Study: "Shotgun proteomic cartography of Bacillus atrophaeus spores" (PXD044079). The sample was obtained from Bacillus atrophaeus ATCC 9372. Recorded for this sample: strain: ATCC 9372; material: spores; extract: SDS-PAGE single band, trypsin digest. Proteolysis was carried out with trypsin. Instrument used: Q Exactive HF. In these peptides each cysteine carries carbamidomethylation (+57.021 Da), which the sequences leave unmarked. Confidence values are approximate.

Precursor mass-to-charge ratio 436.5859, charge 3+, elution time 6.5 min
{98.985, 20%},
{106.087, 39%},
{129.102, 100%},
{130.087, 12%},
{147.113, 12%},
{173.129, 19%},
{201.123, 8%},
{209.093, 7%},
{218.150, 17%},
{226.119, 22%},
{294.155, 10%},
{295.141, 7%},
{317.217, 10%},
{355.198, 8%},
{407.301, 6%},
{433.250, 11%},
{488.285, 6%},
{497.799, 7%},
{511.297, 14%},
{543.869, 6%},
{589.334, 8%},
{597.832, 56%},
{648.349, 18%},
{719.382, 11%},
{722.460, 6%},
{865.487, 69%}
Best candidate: LSNKPEKGHVAK
ID confidence: 99%
Elemental formula: C57H98N18O17
Calculated mass: 1306.7357 Da
Bonds covered: 7 of 11
Neutral mass: 1306.736 Da
Matched peaks:
| m/z | ion |
|---|---|
| 129.102 | y(1)-18 |
| 130.087 | y(1)-17 |
| 147.113 | y(1) |
| 173.129 | a(2) |
| 201.123 | b(2) |
| 218.150 | y(2) |
| 294.155 | int. GHV |
| 317.217 | y(3) |
| 355.198 | int. KPE |
| 433.250 | y(8)^2 |
| 488.285 | y(9)-18^2 |
| 511.297 | y(5) |
| 597.832 | y(11)^2 |
| 648.349 | int. PEKGHV |
| 865.487 | y(8) |